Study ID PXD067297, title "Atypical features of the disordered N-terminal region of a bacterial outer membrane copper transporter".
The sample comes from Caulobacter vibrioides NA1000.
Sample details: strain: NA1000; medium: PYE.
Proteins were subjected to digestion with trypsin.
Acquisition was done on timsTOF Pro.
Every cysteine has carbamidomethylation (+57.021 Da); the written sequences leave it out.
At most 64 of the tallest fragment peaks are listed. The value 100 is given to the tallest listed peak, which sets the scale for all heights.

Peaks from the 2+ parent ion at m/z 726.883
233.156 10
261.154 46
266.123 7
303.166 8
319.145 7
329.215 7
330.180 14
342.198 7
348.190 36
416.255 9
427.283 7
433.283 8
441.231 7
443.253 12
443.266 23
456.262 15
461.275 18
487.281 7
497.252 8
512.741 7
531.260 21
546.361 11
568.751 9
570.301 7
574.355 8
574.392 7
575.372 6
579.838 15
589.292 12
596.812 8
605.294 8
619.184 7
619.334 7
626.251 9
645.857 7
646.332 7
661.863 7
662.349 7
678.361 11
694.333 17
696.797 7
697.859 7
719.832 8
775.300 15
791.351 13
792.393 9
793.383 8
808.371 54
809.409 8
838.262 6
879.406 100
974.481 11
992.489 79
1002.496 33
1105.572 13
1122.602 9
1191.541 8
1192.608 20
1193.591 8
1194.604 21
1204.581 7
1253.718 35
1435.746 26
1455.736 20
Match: FISLIANYNQNR 99%
Modified residues: none; Elemental formula: C65H101N19O19; Calculated mass: 1451.7521 Da; Matched intensity: 45%; Backbone bonds with an ion: 7 of 11; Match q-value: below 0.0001; Species: Caulobacter vibrioides; Residues the ladder does not order: F1-I2, N9-R12
Peaks accounted for:
531.260 y4
694.333 y5 +Y
808.371 y6 +N
879.406 y7 +A
992.489 y8 +I
1105.572 y9 +L
1192.608 y10 +S
596.812 y10(2+)
348.190 b3 +FIS
461.275 b4 +L
574.355 b5 +I
791.351 y6-17
330.180 b3-18
443.266 b4-18
433.283 a4
546.361 a5